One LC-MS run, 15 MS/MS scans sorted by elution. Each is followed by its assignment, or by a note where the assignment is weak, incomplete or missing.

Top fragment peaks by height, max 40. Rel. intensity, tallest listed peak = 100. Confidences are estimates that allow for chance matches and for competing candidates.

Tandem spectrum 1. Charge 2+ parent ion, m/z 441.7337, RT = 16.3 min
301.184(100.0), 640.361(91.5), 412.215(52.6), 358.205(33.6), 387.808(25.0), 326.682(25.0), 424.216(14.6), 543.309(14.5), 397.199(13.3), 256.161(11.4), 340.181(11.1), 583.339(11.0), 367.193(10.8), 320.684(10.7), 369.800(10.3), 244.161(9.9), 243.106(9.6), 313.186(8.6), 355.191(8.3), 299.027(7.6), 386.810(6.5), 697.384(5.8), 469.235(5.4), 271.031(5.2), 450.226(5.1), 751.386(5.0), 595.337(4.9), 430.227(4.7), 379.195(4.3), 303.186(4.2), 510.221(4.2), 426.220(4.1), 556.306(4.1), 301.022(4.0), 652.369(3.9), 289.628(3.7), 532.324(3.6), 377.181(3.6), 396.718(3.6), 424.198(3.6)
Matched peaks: 243.106 (b2); 301.184 (y2); 320.684 (y5++); 340.181 (internal PLE); 412.215 (y3-H2O); 430.227 (y3); 543.309 (y4); 640.361 (y5)
Candidates, best first: {"QNPLEPK[+57.0215]": 0.25, "QNPLE[+57.0215]PK": 0.20}
These differ only in where the modification sits.

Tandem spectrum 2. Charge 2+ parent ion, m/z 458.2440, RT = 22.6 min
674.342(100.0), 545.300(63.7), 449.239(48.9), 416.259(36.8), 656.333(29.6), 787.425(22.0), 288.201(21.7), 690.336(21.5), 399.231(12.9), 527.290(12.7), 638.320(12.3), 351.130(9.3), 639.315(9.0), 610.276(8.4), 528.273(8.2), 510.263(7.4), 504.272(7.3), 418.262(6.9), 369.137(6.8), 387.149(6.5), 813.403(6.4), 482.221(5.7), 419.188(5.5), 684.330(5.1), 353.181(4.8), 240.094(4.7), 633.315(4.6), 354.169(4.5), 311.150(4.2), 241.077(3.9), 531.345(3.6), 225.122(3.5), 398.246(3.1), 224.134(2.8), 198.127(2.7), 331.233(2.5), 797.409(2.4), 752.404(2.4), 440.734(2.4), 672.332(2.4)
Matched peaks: 225.122 (b2-NH3); 288.201 (y2); 353.181 (b3-H2O); 369.137 (internal EEQ-H2O); 387.149 (internal EEQ); 398.246 (y3-H2O); 399.231 (y3-NH3); 416.259 (y3); 449.239 (precursor-H2O++); 482.221 (b4-H2O); 527.290 (y4-H2O); 528.273 (y4-NH3); 545.300 (y4); 610.276 (b5-H2O); 656.333 (y5-H2O); 674.342 (y5); 787.425 (y6)
Candidates, best first: {"QLEEQLR": 0.90}
Modified residues: none
Order not fixed by the main ion series: L6-R7

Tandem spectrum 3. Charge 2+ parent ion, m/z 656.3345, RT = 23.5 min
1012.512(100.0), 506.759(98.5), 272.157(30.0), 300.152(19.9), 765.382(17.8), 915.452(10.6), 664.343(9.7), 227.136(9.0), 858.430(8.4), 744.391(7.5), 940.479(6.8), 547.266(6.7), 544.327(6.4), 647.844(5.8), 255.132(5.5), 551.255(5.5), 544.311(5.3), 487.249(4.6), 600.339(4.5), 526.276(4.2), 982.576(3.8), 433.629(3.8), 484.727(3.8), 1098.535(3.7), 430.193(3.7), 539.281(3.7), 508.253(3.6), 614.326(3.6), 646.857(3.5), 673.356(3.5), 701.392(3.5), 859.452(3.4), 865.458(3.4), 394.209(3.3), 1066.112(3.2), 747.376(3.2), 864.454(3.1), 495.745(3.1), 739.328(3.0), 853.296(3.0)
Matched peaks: 272.157 (a2); 300.152 (b2); 506.759 (y11++); 544.311 (y5); 673.356 (y6); 744.391 (y7); 858.430 (y9); 915.452 (y10); 1012.512 (y11)
Candidates, best first: {"[+57.0215]-LEPGGGAEAQAVR": 0.65, "LE[+57.0215]PGGGAEAQAVR": 0.05}
These differ only in where the modification sits.

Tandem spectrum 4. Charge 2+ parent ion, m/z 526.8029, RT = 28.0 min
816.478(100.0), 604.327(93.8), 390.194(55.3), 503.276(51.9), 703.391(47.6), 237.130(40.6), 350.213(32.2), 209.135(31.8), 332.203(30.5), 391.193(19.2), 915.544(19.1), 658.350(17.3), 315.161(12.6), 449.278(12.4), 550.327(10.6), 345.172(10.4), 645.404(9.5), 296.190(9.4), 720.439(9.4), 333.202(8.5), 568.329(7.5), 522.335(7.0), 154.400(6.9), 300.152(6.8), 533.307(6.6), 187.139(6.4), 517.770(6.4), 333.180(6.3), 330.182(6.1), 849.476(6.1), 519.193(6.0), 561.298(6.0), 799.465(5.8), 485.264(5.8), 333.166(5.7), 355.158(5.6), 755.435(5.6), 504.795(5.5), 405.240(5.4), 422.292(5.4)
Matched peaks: 209.135 (a2); 237.130 (b2); 315.161 (y2-H2O); 332.203 (b3-H2O); 333.180 (y2); 350.213 (b3); 390.194 (y3); 449.278 (y8-H2O++); 485.264 (y4-H2O); 503.276 (y4); 522.335 (a5); 550.327 (b5); 604.327 (y5); 645.404 (b6-H2O); 703.391 (y6); 720.439 (b7); 799.465 (y7-NH3); 816.478 (y7); 915.544 (y8)
Candidates, best first: {"HVLVTLGE[+57.0215]K": 0.55, "HVLVTLGEK[+57.0215]": 0.20}
These differ only in where the modification sits.

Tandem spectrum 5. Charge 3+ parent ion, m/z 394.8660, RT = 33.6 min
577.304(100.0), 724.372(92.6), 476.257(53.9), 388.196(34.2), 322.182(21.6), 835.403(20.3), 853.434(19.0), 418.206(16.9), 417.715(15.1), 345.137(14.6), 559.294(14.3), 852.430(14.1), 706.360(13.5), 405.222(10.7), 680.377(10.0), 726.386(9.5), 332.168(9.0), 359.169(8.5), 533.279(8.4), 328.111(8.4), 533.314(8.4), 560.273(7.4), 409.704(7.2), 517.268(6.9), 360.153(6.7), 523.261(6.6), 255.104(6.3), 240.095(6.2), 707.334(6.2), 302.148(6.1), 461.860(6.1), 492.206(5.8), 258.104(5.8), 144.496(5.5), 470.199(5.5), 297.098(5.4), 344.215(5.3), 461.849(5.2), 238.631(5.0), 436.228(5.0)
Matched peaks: -
Candidates, best first: unidentified

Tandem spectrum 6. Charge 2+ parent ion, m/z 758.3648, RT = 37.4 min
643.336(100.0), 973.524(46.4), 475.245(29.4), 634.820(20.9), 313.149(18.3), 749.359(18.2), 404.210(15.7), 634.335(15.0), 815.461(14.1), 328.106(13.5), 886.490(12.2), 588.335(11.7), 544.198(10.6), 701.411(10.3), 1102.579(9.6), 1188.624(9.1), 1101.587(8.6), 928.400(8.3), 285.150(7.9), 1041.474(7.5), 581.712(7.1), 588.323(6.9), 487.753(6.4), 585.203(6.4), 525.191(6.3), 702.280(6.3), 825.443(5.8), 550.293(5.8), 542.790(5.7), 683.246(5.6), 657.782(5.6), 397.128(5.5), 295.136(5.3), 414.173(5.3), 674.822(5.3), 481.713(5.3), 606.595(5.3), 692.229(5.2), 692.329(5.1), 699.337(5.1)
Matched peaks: 295.136 (internal PSQ-H2O); 313.149 (internal PSQ); 328.106 (b3); 397.128 (b4-H2O); 404.210 (y3); 475.245 (y4); 525.191 (b5-H2O); 542.790 (y10-NH3++); 588.335 (y5); 634.335 (y12-H2O++); 634.820 (y12-NH3++); 643.336 (y12++); 683.246 (b7-H2O); 692.329 (y13-NH3++); 701.411 (y6); 749.359 (precursor-H2O++); 815.461 (y7); 886.490 (y8); 928.400 (b9); 973.524 (y9); 1041.474 (b10); 1101.587 (y10); 1188.624 (y11)
Candidates, best first: {"DDPSQSANLLAE[+57.0215]AK": 0.70}

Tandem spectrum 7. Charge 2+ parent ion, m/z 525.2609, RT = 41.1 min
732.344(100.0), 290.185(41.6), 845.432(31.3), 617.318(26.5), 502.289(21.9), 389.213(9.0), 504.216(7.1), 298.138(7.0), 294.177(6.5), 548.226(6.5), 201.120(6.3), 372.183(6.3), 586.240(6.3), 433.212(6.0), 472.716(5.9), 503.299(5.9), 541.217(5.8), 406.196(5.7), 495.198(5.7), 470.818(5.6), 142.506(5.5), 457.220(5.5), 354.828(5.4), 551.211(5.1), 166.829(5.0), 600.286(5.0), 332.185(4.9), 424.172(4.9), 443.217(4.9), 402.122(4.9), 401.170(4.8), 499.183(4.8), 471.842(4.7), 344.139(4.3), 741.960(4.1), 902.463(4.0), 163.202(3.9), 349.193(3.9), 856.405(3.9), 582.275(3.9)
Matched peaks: 201.120 (y2-NH3); 290.185 (a2); 332.185 (y3); 344.139 (internal LDD); 372.183 (y4-NH3); 389.213 (y4); 433.212 (b3); 502.289 (y5); 548.226 (b4); 600.286 (y6-NH3); 617.318 (y6); 732.344 (y7); 845.432 (y8)
Candidates, best first: {"[+57.0215]-FLDDLGNAK": 0.70}

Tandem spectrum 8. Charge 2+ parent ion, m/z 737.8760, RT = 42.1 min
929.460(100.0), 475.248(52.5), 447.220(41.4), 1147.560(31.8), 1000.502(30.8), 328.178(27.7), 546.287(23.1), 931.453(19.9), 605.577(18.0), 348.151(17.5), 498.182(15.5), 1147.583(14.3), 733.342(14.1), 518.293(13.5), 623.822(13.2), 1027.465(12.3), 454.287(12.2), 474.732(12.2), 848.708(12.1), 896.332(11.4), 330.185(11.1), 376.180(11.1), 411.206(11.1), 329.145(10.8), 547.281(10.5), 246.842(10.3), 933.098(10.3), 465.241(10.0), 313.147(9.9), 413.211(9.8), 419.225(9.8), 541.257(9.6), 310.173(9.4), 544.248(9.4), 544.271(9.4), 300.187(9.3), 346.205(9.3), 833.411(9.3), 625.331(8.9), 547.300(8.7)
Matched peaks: 300.187 (a3); 310.173 (b3-H2O); 329.145 (internal EQA); 465.241 (y8++); 475.248 (b4); 518.293 (a5); 546.287 (b5); 623.822 (y11++); 625.331 (b6-H2O); 733.342 (y6); 929.460 (y8); 1000.502 (y9); 1147.583 (y10)
Candidates, best first: {"EVVFAPVTEEQAR": 0.90}
Modified residues: none
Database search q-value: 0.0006
Order not fixed by the main ion series: E1-V2, P6-V7, T8-R13

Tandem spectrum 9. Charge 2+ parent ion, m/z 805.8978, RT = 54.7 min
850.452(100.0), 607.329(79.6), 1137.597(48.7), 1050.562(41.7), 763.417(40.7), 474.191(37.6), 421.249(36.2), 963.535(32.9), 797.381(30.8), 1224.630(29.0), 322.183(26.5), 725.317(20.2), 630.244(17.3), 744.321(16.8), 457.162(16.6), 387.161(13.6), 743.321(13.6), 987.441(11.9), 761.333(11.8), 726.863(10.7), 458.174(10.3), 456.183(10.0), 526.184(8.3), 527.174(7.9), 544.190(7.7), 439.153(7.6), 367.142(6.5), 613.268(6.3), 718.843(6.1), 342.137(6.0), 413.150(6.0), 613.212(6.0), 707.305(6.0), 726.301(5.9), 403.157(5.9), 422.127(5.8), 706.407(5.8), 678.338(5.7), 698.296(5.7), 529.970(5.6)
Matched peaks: 322.183 (y2); 387.161 (b4); 403.157 (internal NNSS); 421.249 (y3); 456.183 (b5-H2O); 457.162 (b5-NH3); 474.191 (b5); 544.190 (b6-NH3); 607.329 (y4); 630.244 (b7-H2O); 706.407 (y5); 726.863 (y13++); 743.321 (b8-H2O); 744.321 (b8-NH3); 761.333 (b8); 763.417 (y6); 797.381 (precursor-NH3++); 850.452 (y7); 963.535 (y8); 987.441 (b11-NH3); 1050.562 (y9); 1137.597 (y10); 1224.630 (y11)
Candidates, best first: {"GTNNSSSISGVWVFR": 0.99}
Modified residues: none
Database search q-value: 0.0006
Order not fixed by the main ion series: G1-T2, F14-R15

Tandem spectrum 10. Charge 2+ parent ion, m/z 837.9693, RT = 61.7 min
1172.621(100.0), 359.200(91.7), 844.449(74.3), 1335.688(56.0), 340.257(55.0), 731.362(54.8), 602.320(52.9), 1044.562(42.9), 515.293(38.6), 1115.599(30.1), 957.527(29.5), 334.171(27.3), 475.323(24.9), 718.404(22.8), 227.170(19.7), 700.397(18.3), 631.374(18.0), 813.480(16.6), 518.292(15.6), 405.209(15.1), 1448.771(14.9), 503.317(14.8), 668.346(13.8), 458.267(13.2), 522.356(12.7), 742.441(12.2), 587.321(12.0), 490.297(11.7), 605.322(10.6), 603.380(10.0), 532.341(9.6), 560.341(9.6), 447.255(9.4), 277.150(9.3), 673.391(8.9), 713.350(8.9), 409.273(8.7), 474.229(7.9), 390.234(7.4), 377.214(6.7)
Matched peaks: 490.297 (y4); 603.380 (y5); 813.480 (y7-H2O); 844.449 (b8)
Candidates, best first: {"SAKITVN[+0.9840]EVELLVMK": 0.40, "GYLAGTLAPLQMRKR": 0.20}

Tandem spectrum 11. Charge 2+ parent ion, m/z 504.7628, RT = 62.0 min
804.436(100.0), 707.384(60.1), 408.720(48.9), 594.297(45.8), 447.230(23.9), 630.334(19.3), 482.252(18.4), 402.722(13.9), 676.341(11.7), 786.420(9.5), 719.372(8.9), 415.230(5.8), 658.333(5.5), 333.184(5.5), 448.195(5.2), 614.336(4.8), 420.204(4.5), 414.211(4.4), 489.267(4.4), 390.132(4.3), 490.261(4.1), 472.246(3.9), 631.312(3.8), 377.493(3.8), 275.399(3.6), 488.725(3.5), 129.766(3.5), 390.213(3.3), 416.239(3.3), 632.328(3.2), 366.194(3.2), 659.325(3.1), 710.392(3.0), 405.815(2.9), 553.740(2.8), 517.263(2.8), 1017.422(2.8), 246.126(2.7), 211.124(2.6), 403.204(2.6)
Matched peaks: 333.184 (y2); 390.213 (y3); 402.722 (y7++); 415.230 (b3); 447.230 (y4); 448.195 (internal FGGW); 594.297 (y5); 658.333 (b6-H2O); 676.341 (b6); 707.384 (y6); 804.436 (y7)
Candidates, best first: {"[+57.0215]-FPLFGGWK": 0.90}
Modified residues: carbamidomethylation on the N-terminus
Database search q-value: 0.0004
Order not fixed by the main ion series: W7-K8

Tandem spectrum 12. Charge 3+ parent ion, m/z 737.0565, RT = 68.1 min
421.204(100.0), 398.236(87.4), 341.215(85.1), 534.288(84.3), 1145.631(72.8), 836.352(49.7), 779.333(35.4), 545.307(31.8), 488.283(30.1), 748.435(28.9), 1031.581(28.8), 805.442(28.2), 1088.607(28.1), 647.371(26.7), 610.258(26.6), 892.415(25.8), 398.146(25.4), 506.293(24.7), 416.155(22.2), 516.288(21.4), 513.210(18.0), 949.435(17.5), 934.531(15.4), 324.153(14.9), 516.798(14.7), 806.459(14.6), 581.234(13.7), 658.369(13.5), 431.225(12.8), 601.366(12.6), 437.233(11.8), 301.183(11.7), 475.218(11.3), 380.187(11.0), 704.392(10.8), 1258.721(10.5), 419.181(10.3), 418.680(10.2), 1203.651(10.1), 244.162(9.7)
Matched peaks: -
Candidates, best first: unidentified

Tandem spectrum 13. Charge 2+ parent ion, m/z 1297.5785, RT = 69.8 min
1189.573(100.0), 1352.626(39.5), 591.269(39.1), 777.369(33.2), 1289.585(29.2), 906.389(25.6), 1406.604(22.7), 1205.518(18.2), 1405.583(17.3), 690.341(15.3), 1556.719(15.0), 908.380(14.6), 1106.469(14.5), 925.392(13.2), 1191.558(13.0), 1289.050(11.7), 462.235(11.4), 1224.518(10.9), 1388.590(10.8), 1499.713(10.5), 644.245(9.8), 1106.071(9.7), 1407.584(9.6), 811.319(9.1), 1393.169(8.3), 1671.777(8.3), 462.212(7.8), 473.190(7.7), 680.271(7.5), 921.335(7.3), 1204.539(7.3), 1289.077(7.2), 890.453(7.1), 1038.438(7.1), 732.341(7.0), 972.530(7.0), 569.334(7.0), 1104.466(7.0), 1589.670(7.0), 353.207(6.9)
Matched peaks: 462.235 (y3); 591.269 (y4); 690.341 (y5); 777.369 (y6); 811.319 (b7); 890.453 (y7); 906.389 (b8-H2O); 1038.438 (b9); 1104.466 (y18++); 1189.573 (y10); 1204.539 (y20++); 1224.518 (b11-H2O); 1289.077 (precursor-NH3++); 1352.626 (y11); 1388.590 (b12-NH3); 1405.583 (b12); 1499.713 (y12); 1556.719 (y13); 1589.670 (b14)
Candidates, best first: {"SVSLTC[+57.0215]M[+31.9898]INGFYPSDISVEWEK": 0.90}
Modified residues: carbamidomethylation on C6 and dioxidation on M7
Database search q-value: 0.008
Order not fixed by the main ion series: S1-V2, S3-L4, T5-M7, I8-N9, P13-S14, W20-K22

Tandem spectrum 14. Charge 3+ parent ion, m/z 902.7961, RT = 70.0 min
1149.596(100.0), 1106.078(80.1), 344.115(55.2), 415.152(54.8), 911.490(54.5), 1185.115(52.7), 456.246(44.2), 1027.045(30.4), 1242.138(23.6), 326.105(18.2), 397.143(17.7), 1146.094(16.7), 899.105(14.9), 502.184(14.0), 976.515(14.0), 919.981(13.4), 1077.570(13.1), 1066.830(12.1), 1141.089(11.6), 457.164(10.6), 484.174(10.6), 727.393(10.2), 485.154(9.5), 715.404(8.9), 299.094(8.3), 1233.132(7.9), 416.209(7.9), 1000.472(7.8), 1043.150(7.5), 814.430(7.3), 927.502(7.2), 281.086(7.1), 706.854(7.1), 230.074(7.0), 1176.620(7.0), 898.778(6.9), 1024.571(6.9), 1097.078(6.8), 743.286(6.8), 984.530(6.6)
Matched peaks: -
Candidates, best first: no peptide assigned

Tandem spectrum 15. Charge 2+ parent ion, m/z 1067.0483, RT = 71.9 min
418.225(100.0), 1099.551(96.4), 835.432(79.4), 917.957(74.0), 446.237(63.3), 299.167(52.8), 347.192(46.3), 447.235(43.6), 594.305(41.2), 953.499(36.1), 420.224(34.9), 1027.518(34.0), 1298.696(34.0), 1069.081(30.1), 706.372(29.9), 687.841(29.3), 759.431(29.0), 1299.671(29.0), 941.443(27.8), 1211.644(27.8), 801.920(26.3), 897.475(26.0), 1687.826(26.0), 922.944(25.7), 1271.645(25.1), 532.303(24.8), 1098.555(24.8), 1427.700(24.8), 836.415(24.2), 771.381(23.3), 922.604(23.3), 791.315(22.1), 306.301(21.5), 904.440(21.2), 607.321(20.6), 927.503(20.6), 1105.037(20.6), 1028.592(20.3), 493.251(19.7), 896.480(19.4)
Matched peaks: 299.167 (b3); 347.192 (y3); 418.225 (y4); 446.237 (b4); 687.841 (b12++); 759.431 (y7); 835.432 (b7); 896.480 (y8); 904.440 (b8-H2O); 917.957 (y16++); 953.499 (y17++); 1027.518 (y9); 1098.555 (y10); 1211.644 (y11); 1298.696 (y12); 1427.700 (y13)
Candidates, best first: {"[+57.0215]-AVAFFLESIAMHDIIAAEK": 0.70}

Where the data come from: Source species: Homo sapiens. The sample: strain: FreeStyle 293-F; material: cells; treatment: vehicle (DMSO); time: 10 min. Digestion of the proteins employed trypsin.